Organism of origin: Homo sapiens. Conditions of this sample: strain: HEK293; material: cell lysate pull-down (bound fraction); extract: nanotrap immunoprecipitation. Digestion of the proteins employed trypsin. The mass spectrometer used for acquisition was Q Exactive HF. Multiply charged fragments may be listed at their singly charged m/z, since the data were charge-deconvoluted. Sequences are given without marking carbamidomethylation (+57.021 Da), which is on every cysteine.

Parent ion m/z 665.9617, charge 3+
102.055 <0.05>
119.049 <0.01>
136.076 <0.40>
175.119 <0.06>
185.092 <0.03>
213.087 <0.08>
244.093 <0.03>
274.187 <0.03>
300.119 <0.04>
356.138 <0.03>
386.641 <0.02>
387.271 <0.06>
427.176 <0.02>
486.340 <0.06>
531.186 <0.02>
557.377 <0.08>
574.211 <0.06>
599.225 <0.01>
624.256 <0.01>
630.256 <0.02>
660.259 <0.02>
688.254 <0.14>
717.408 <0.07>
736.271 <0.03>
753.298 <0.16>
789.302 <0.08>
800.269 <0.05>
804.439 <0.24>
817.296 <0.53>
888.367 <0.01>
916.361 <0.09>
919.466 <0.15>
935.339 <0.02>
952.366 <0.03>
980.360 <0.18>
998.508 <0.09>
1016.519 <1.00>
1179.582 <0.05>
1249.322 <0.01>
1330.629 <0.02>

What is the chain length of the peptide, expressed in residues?
It contains 17 residues.

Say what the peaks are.
- y1, 175.119
- y2, 274.187
- y3, 387.271
- y4, 486.340
- y5, 557.377
- y6, 717.408
- y7, 804.439
- y8, 919.466
- y9, 1016.519
- y10, 1179.582
- b3, 356.138
- b4, 427.176
- b5, 574.211
- b6, 688.254
- b7, 817.296
- b8, 980.360
- y9-H2O, 998.508
- b6-CH4SO, 624.256
- b7-CH4SO, 753.298
- b7-NH3, 800.269
- b8-CH4SO, 916.361
- a6, 660.259
- a7, 789.302
- a8, 952.366
- int. PD-CO, 185.092
- int. PD, 213.087
- int. NE, 244.093
- int. PDS, 300.119
- int. PDSCA, 531.186
- int. PDSCAV, 630.256
- imm(E), 102.055
- imm(Y), 136.076

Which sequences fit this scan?
M[+15.9949]AHAM[+15.9949]NEYPDSCAVLVR
Match confidence: 99%

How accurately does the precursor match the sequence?
The deviation from the calculated m/z of 665.9622 is -0.8 ppm.